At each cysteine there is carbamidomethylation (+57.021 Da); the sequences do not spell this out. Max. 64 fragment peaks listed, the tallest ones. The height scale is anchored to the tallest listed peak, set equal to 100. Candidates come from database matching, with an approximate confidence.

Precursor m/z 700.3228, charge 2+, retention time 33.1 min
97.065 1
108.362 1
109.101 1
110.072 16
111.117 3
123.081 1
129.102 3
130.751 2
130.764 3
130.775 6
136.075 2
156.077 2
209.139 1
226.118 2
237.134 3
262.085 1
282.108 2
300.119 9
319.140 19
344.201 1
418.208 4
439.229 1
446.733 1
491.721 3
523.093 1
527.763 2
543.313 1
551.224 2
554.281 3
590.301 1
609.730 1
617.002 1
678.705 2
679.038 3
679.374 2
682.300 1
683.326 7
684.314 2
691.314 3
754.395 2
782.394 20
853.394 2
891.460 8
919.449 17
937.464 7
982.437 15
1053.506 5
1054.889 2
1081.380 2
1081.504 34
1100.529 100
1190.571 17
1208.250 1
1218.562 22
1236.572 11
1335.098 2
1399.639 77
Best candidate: PSDPRYHEVHY (very strong)
Modified residues: none; Molecular formula: C63H86N18O19; Share of listed intensity explained: 78%; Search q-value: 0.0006; Protein match: 28S rRNA (cytosine-C(5))-methyltransferase (NSUN5, Q96P11); Residues: 291-301; Observed mass: 1398.631 Da
Peak annotations:
imm H: 110.07
imm Y: 136.08
int(VH-CO): 209.14
int(VH): 237.13
b3-H2O: 282.11
b3: 300.12
y2: 319.14
y3: 418.21
b8++: 491.72
int(PRYH): 554.28
int(PRYHE): 683.33
y5: 684.31
precursor-H2O++: 691.31
int(PRYHEV): 782.39
b7: 853.39
b8: 982.44
a9: 1053.51
b9: 1081.50
y8: 1100.53
a10: 1190.57
b10: 1218.56
precursor: 1399.64

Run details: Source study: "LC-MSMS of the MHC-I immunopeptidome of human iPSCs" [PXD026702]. Sampled organism(s): Homo sapiens. Conditions of this sample: strain: Fibro-iPSC; material: cells; treatment: interferon gamma; dose: 40 ng/mL; time: 72 hours; extract: MHC class I immunoprecipitation (W6/32). Prep note: protease digestion skipped. The data come from Q Exactive HF.